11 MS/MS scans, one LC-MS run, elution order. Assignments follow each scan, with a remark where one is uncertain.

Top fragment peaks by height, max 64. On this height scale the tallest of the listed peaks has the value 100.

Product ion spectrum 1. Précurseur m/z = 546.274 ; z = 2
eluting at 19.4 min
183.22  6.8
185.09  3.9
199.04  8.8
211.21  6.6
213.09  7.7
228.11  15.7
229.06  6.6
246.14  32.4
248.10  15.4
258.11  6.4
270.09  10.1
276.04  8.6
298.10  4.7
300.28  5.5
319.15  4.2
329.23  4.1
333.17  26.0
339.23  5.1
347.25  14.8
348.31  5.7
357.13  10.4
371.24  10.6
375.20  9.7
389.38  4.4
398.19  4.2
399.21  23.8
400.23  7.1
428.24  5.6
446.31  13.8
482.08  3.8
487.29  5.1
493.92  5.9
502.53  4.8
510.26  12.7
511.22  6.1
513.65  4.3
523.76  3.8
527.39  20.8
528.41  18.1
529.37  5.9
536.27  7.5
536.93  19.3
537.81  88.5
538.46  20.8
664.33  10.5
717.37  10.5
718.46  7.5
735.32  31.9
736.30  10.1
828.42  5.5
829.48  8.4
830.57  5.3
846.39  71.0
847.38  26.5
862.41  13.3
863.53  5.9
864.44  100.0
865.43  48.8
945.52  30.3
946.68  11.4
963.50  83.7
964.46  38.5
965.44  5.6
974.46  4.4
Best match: KVEAC(+57.02)EEVK
Posterior probability: 0.99
Protein's organism: Thermaerobacillus caldiproteolyticus | Residues the ladder does not order: C5-E6
Ions assigned: y2 (246.14), y3 (375.20), y5 (664.33), y6 (735.32), y7 (864.44), y8 (963.50), b2 (228.11), b3 (357.13), b4 (428.24), b6 (717.37), b7 (846.39), b8 (945.52), y4-NH3 (487.29), b2-NH3 (211.21), b3-H2O (339.23), b7-H2O (828.42), a3 (329.23), y6 13C (736.30), y7 13C (865.43), b8 13C (946.68), y8 13C (964.46)

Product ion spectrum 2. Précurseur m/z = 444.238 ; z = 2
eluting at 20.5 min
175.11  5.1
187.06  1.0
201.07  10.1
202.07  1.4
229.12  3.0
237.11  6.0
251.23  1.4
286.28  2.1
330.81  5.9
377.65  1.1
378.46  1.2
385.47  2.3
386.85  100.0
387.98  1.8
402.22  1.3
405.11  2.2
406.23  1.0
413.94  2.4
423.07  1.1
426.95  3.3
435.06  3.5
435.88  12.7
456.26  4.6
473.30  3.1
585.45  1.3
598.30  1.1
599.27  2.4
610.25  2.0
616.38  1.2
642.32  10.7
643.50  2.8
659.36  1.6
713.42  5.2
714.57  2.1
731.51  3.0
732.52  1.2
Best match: DLGEAARR
Posterior probability: 0.98
Protein's organism: Thermaerobacillus caldiproteolyticus | Residues the ladder does not order: A6-R7
Ions assigned: y1 (175.11), y3 (402.22), y4 (473.30), y4^2+ (237.11), y7^2+ (386.85), b2 (229.12), b3 (286.28), b7 (713.42), y4-NH3 (456.26), y6-NH3 (642.32), a2 (201.07), y6-NH3 13C (643.50), b7 13C (714.57)

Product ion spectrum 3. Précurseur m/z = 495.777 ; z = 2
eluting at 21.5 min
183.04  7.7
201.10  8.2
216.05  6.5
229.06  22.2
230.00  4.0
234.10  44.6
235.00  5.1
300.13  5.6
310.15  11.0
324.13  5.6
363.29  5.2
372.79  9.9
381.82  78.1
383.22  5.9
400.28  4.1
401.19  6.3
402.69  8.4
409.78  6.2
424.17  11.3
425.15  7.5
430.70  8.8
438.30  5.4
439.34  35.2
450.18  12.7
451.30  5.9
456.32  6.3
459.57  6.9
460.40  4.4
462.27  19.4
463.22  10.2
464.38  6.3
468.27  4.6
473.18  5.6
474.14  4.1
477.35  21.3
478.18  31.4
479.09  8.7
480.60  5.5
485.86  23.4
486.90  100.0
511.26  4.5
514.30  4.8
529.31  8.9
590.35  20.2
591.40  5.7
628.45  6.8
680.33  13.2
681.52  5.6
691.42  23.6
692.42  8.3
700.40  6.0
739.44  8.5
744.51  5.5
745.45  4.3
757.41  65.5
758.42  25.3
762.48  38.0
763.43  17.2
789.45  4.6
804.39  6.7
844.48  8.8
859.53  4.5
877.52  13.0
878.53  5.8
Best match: LDATKVESK
Posterior probability: 0.99
Protein's organism: Thermaerobacillus caldiproteolyticus | Residues the ladder does not order: none
Ions assigned: y2 (234.10), y3 (363.29), y4 (462.27), y5 (590.35), y6 (691.42), y7 (762.48), y7^2+ (381.82), y8 (877.52), y8^2+ (439.34), b2 (229.06), b3 (300.13), b4 (401.19), b5 (529.31), b6 (628.45), b7 (757.41), b8 (844.48), y7-H2O (744.51), y8-H2O (859.53), b4-H2O (383.22), b5-H2O (511.26), b7-H2O (739.44), a2 (201.10), prec-H2O^2+ (486.90), y5 13C (591.40), y6 13C (692.42), b7 13C (758.42), y7 13C (763.43), y8 13C (878.53)

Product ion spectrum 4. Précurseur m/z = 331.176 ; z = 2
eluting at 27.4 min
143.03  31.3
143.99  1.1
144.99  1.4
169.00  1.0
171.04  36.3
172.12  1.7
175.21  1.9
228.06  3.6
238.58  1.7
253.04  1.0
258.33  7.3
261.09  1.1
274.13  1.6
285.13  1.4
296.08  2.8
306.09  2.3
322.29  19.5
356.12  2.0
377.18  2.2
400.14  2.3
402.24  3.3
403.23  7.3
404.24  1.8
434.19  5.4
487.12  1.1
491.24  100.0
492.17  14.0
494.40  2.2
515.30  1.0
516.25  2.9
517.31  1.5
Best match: GLGGAMR
Posterior probability: 0.99
Protein's organism: Thermaerobacillus caldiproteolyticus | Residues the ladder does not order: G1-L2, M6-R7
Ions assigned: y2 (306.09), y3 (377.18), y4 (434.19), y5 (491.24), b2 (171.04), b3 (228.06), b5 (356.12), a2 (143.03), prec-H2O^2+ (322.29), y5 13C (492.17)

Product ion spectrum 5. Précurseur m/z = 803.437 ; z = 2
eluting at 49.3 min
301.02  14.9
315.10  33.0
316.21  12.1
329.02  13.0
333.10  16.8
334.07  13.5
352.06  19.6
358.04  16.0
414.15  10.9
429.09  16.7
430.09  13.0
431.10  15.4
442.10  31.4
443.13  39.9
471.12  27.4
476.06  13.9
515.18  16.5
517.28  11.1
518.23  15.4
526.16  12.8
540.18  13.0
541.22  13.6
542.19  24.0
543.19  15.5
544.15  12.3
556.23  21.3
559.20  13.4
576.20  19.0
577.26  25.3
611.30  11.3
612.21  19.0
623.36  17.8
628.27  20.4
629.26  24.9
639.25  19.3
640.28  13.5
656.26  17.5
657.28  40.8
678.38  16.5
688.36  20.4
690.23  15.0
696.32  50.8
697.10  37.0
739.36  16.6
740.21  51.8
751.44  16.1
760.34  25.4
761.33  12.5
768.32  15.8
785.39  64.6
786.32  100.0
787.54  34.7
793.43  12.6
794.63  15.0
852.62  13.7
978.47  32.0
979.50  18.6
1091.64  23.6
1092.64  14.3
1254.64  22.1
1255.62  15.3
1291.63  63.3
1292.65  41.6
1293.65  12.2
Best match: TIHYLGKDYTVPAK
Posterior probability: 0.99
Protein's organism: Thermaerobacillus caldiproteolyticus | Residues the ladder does not order: T1-I2, Y4-L5, G6-K7, Y9-T10, P12-K14
Ions assigned: y3 (315.10), y4 (414.15), y6 (678.38), y7 (793.43), y9 (978.47), y11 (1254.64), y12^2+ (696.32), b3 (352.06), b5 (628.27), b11 (1291.63), a6 (657.28), b4 or y5 (515.18), y10 or b9 (1091.64), prec-H2O^2+ (794.63), y9 13C (979.50), y11 13C (1255.62), b11 13C (1292.65)

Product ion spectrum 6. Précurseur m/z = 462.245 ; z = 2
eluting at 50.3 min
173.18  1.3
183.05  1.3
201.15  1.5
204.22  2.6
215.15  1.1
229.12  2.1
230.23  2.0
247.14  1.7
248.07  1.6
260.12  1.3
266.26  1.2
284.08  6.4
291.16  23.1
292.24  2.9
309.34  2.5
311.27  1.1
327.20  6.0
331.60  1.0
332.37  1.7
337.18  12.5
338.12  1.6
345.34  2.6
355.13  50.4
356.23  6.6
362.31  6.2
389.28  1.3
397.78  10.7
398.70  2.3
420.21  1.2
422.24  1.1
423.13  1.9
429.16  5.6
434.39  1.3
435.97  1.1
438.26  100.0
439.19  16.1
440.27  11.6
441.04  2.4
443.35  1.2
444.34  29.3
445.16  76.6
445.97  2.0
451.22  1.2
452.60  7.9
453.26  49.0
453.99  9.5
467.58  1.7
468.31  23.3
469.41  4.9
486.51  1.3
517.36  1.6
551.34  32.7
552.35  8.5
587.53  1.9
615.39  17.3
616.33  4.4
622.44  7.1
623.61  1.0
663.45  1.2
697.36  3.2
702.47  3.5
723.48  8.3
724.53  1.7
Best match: EATALFSGK
Posterior probability: 0.99
Protein's organism: Thermaerobacillus caldiproteolyticus | Residues the ladder does not order: G8-K9
Ions assigned: y2 (204.22), y3 (291.16), y4 (438.26), y5 (551.34), y6 (622.44), y7 (723.48), y7^2+ (362.31), y8^2+ (397.78), b3-H2O (284.08), b4-H2O (355.13), b5-H2O (468.31), b6-H2O (615.39), b7-H2O (702.47), prec-H2O^2+ (453.26), b4-H2O 13C (356.23), y4 13C (439.19), b5-H2O 13C (469.41), y5 13C (552.35), y6 13C (623.61), y7 13C (724.53)

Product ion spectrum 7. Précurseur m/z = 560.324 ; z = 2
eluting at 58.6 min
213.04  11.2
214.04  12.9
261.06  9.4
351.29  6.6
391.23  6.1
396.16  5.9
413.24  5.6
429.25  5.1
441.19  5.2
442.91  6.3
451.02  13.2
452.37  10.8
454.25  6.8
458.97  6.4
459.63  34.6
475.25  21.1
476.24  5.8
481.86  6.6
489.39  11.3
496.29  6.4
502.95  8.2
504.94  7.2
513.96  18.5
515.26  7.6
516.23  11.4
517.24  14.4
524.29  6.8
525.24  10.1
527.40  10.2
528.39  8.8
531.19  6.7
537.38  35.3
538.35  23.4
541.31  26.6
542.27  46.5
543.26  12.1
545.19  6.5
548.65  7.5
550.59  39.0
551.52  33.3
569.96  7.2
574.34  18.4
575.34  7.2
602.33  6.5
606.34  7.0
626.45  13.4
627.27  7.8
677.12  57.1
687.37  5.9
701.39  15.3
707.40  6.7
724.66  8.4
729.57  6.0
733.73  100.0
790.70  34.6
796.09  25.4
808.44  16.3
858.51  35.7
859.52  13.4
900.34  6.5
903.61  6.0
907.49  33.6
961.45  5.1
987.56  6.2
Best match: IVVTTSQPFK
Posterior probability: 0.75
Other possibilities: something else, 0.25
Ions assigned: y3 (391.23), y5 (606.34), y6 (707.40), y7 (808.44), y8 (907.49), y8^2+ (454.25), b2 (213.04), b4 (413.24), b7 (729.57), b5-H2O (496.29), a7 (701.39)

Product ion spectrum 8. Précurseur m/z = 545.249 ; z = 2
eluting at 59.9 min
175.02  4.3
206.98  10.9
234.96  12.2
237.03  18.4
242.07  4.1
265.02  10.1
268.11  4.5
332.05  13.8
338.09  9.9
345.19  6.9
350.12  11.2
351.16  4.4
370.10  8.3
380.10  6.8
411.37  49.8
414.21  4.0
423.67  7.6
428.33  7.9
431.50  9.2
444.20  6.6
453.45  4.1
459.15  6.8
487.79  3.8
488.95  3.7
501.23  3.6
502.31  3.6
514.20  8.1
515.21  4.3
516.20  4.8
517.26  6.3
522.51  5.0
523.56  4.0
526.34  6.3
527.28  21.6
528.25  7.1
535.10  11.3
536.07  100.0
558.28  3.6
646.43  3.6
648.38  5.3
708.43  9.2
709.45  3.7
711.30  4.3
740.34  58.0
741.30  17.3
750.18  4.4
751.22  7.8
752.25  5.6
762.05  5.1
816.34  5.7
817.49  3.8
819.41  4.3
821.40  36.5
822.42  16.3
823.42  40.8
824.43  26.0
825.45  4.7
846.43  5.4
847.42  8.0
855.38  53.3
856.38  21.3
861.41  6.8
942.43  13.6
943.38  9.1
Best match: FSDPEYGFK
Posterior probability: 0.90
Protein's organism: Thermaerobacillus caldiproteolyticus | Residues the ladder does not order: P4-E5, G7-F8
Ions assigned: y3 (351.16), y4 (514.20), y6 (740.34), y7 (855.38), y7^2+ (428.33), y8 (942.43), b2 (234.96), b3 (350.12), b8 (943.38), b3-H2O (332.05), b5-H2O (558.28), a2 (206.98), a6 (711.30), prec-H2O^2+ (536.07), y6 13C (741.30), y7 13C (856.38)

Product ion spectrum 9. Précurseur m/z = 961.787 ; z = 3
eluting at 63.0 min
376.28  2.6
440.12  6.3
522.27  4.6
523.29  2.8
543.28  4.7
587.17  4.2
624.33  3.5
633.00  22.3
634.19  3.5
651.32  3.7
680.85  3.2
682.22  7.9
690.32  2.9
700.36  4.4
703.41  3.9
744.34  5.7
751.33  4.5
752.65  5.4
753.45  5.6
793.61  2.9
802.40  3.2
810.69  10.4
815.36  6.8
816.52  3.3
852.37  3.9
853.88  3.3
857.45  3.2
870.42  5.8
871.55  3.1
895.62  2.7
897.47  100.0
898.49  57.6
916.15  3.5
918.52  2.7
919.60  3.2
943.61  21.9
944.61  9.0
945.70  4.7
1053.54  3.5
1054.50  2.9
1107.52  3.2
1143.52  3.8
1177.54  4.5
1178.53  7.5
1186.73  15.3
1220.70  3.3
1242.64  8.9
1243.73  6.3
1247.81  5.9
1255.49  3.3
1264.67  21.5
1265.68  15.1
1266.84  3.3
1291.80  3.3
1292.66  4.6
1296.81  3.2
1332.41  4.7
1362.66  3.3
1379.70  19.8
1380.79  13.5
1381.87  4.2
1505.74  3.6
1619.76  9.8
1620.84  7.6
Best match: GNEVISYREENNVDPNSNTETFVAGK
Posterior probability: 0.90
Protein's organism: Thermaerobacillus caldiproteolyticus | Residues the ladder does not order: G1-V4, I5-R8, P15-N16, S17-N18, E20-K26
Ions assigned: y7 (751.33), y7^2+ (376.28), y8 (852.37), y10 (1053.54), y12 (1264.67), y12^2+ (633.00), y13 (1379.70), y13^2+ (690.32), y16^2+ (853.88), y17^2+ (918.52), y22^2+ (1242.64), b8 (919.60), b10 (1177.54), b11 (1291.80), b12^2+ (703.41), b14 (1619.76), b14^2+ (810.69), b16^2+ (916.15), y10 13C (1054.50), y12 13C (1265.68), y13 13C (1380.79), b14 13C (1620.84)

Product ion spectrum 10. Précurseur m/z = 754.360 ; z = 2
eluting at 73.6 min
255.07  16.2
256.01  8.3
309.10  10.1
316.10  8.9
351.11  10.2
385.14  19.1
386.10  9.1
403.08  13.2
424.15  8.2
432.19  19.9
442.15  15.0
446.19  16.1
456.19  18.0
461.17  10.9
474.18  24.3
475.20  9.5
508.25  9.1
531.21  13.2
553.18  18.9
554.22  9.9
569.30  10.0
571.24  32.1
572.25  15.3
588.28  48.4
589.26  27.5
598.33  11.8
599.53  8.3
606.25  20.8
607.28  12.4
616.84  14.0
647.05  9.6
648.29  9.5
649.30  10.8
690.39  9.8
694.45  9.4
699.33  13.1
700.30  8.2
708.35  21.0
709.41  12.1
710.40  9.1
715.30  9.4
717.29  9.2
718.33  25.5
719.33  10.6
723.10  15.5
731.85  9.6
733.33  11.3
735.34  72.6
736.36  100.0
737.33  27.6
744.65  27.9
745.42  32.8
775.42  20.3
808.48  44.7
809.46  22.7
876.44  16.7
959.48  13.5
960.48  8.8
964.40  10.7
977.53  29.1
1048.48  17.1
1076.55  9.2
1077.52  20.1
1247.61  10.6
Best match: GSEWATTWQTVNK
Posterior probability: 0.95
Protein's organism: Thermaerobacillus caldiproteolyticus | Residues the ladder does not order: G1-W4, T10-V11, N12-K13
Ions assigned: y4 (461.17), y5 (589.26), y6 (775.42), y7 (876.44), y8 (977.53), y9 (1048.48), b5 (531.21), b7 (733.33), b11 (1247.61), y8-H2O (959.48), b4-H2O (442.15), b7-H2O (715.30), a4 (432.19), prec-H2O^2+ (745.42)

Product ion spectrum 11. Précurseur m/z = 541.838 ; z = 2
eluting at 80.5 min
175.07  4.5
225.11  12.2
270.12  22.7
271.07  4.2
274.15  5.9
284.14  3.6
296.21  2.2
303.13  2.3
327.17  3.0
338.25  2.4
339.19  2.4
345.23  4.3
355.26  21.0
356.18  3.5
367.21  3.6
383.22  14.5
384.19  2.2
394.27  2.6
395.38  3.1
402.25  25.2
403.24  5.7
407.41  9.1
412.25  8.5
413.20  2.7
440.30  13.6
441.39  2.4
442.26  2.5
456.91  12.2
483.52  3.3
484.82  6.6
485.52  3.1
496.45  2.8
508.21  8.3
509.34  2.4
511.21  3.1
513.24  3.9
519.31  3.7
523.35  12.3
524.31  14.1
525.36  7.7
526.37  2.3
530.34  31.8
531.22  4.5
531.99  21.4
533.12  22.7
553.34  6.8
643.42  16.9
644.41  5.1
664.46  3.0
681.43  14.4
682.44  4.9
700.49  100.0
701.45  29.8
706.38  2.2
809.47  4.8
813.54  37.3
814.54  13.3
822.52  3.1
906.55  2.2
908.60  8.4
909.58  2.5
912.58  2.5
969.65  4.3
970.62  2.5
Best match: IGVLGLQGAVR
Posterior probability: 0.99
Protein's organism: Thermaerobacillus caldiproteolyticus | Residues the ladder does not order: none
Ions assigned: y1 (175.07), y2 (274.15), y3 (345.23), y4 (402.25), y5 (530.34), y6 (643.42), y7 (700.49), y8 (813.54), y8^2+ (407.41), y9 (912.58), y9^2+ (456.91), y10 (969.65), b3 (270.12), b4 (383.22), b5 (440.30), b6 (553.34), b7 (681.43), b9 (809.47), b10 (908.60), y3-H2O (327.17), b7-NH3 (664.46), a4 (355.26), prec-H2O^2+ (533.12), y4 13C (403.24), b5 13C (441.39), y5 13C (531.22), y6 13C (644.41), y7 13C (701.45), y8 13C (814.54), b10 13C (909.58), y10 13C (970.62)

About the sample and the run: The origin of the sample is Thermaerobacillus caldiproteolyticus. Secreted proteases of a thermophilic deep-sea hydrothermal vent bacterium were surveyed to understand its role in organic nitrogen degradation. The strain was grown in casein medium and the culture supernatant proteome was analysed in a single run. The sample: strain: 1A02591; material: culture supernatant (secretome); medium: casein medium (0.3% casein, 0.2% yeast extract, artificial seawater, pH 7.5); time: 12 h growth at 55°C; extract: TCA/acetone precipitated proteins, trypsin digest; genome: JAEILW000000000. The digest was prepared with trypsin. Instrument and fragmentation method: LTQ Orbitrap Elite, CID. The fragment scans are low resolution (about ±0.5 m/z).